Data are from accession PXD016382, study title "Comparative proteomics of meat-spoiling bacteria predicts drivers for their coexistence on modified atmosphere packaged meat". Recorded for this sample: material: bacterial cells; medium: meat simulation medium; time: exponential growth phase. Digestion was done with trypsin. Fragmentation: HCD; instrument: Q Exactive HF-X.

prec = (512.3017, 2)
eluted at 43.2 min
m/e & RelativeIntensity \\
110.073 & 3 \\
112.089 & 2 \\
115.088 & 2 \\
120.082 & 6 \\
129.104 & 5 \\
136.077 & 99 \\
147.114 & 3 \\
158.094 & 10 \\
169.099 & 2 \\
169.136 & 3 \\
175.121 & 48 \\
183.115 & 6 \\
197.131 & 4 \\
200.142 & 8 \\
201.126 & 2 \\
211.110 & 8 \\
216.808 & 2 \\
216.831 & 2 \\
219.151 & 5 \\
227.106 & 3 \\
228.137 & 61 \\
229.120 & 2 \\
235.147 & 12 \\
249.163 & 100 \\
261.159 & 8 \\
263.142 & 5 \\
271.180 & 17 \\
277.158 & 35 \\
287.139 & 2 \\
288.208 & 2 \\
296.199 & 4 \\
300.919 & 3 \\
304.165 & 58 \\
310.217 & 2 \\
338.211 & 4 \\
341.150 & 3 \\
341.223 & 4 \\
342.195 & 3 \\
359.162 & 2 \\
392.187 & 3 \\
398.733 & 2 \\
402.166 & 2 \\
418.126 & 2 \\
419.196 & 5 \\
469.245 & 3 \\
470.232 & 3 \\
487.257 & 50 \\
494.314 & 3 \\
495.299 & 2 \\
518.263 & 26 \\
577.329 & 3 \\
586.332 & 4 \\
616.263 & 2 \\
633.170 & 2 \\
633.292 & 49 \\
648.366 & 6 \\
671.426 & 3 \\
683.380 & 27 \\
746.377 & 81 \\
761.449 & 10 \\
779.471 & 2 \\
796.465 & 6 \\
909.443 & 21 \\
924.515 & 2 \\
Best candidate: LNLPVPENK
Confidence: secure, 99%
Elemental formula: C46H78N12O14
Monoisotopic mass: 1022.5760 Da
Mass error: +12.5 ppm
Explained intensity: 23%
Bond coverage: 6 of 8
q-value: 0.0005
Order not fixed by the main ion series: L1-N2, P6-E7
Peak identities: y1 (147.11), y2 (261.16), y4 (487.26), y5 (586.33), y6 (683.38), y6^2+ (342.20), y7 (796.47), y7^2+ (398.73), b2 (228.14), b3 (341.22), y1-H2O (129.10), y4-H2O (469.25), y4-NH3 (470.23), b2-NH3 (211.11), a2 (200.14), int(LPV) (310.22), int(PEN) (341.15)